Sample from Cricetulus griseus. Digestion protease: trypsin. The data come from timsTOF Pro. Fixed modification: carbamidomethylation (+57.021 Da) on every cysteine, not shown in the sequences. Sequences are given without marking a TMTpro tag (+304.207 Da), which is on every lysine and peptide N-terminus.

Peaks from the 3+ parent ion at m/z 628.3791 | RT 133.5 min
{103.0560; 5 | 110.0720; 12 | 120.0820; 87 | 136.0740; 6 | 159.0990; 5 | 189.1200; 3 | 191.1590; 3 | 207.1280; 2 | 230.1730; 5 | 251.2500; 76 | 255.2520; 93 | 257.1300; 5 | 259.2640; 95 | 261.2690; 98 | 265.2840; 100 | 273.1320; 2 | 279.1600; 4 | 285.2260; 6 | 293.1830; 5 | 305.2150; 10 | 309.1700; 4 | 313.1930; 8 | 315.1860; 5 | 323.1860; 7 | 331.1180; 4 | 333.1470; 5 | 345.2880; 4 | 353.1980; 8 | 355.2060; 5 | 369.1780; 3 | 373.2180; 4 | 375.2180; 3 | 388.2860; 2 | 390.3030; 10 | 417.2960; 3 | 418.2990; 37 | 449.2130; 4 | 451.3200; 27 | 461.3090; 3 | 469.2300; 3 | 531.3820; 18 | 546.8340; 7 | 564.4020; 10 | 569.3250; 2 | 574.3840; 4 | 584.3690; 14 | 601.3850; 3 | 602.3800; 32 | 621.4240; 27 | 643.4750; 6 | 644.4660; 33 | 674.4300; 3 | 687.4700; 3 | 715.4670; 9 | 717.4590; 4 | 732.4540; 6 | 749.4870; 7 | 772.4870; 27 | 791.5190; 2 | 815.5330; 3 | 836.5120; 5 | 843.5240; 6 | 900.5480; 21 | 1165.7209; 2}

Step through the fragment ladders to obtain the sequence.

The precursor's neutral mass is 1882.115 Da, given m/z 628.3791 and charge 3+.

y series from the C-terminal end, starting value H2O + H+ (19.018):
y1 451.3200: +432.3022 = K(+304.21)
y2 564.4020: +113.0820 = L/I
y3 621.4240: +57.0220 = G
y4 749.4870: +128.0630 = Q
y5 836.5120: +87.0250 = S
Beyond the last y ion, up to the whole peptide (MH+): 1046.61 = an unresolved gap

b series (read from the N-terminus; start 1.007, a proton):
b1 418.2990: +417.2917 = L/I with the terminal +304.21
b3 602.3800: +184.0810 = maybe P + S; order not shown
b4 715.4670: +113.0870 = L/I
b5 772.4870: +57.0200 = G
b6 843.5240: +71.0370 = A
b7 900.5480: +57.0240 = G

Across the two ladders, b 900.5480 to the complement of y 836.5120: 147.07 = F

These steps get as far as L(184.0810 Da)LGAGFSQGLK, leaving the gaps open. Mass does not tell L from I, so L stands for either.

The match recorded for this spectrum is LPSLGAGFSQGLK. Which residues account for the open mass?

184.0810 = PS (calculated 184.085)
Total: 1882.117 Da calculated, 1882.115 Da from the precursor.

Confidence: confident, 99%
Fragment assignments: 120.0820 immonium F; 305.2150 tag ion; 390.3030 a1; 418.2990 b1; 451.3200 y1; 564.4020 y2; 574.3840 a3; 584.3690 b3-18; 602.3800 b3; 621.4240 y3; 687.4700 a4; 715.4670 b4; 732.4540 y4-17; 749.4870 y4; 772.4870 b5; 815.5330 a6; 836.5120 y5; 843.5240 b6; 900.5480 b7